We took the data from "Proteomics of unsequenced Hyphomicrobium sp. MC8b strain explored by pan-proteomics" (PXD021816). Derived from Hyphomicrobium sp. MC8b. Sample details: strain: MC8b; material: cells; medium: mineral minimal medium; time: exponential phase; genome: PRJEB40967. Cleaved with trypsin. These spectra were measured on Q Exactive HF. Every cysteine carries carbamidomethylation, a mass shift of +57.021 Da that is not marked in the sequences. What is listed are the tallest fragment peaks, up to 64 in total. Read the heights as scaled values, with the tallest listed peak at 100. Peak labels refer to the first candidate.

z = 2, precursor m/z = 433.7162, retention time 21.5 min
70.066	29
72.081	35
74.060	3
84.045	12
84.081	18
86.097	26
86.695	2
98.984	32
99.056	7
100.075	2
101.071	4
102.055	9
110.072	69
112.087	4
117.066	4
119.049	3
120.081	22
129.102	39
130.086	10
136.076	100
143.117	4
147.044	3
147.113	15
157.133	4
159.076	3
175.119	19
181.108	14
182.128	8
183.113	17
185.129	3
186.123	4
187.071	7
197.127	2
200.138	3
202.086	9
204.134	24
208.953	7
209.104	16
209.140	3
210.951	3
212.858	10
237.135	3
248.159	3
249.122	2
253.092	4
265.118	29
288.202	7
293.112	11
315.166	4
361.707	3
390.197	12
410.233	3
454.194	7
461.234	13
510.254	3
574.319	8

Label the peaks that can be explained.
y1 +K	147.113
y2 +G	204.134
y4 +GE	390.197
y5 +A	461.234
y6 +L	574.319
b2 +YE	293.112
y1-H2O	129.102
y1-NH3	130.086
y2-H2O	186.123
y3-H2O	315.166
a2	265.118
imm E-H2O	84.045
imm K-NH3	84.081
imm L/I	86.097
imm E	102.055
imm Y	136.076

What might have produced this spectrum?
YELAGEGK, 0.98

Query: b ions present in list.
b2.

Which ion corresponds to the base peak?
The peak at m/z 136.076 is the ion imm Y, which here means the immonium ion of tyrosine.